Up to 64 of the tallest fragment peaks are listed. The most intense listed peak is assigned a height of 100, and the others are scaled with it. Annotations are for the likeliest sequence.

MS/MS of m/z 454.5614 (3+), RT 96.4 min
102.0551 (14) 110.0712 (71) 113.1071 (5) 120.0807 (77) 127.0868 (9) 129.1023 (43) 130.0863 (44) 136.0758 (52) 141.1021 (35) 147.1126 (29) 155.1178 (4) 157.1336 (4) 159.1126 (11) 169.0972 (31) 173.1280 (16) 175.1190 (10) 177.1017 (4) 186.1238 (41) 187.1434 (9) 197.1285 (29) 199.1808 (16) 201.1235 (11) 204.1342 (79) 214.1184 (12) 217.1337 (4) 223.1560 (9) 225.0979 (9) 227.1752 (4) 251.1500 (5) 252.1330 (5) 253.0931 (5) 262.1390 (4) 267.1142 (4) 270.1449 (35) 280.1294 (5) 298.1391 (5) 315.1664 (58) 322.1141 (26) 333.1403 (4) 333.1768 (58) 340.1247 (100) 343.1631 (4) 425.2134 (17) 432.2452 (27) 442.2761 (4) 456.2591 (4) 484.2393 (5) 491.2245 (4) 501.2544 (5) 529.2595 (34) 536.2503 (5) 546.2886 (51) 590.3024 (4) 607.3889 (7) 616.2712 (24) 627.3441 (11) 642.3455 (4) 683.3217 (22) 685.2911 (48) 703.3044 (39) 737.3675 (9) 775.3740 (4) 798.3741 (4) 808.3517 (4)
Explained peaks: 147.1126 -> y(1) | 333.1768 -> y(2) | 432.2452 -> y(3) | 546.2886 -> y(4) | 340.1247 -> b(3) | 616.2712 -> b(5) | 703.3044 -> b(6) | 129.1023 -> y(1)-H2O | 130.0863 -> y(1)-NH3 | 315.1664 -> y(2)-H2O | 529.2595 -> y(4)-NH3 | 642.3455 -> y(5)-NH3 | 322.1141 -> b(3)-H2O | 685.2911 -> b(6)-H2O | 798.3741 -> b(7)-H2O | 173.1280 -> int SI-CO | 186.1238 -> int NV-CO | 201.1235 -> int SI | 214.1184 -> int NV | 223.1560 -> int HI-CO | 225.0979 -> int SH | 251.1500 -> int HI | 110.0712 -> H immonium | 136.0758 -> Y immonium
First choice: DSHIYSINVE[Carbamidomethyl]K
Confidence: 75%
Precursor neutral mass: 1360.662 Da

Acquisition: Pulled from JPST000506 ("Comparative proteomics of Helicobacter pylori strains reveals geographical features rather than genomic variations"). Conditions of this sample: organism: Helicobacter pylori. Enzymatic digestion was performed using trypsin.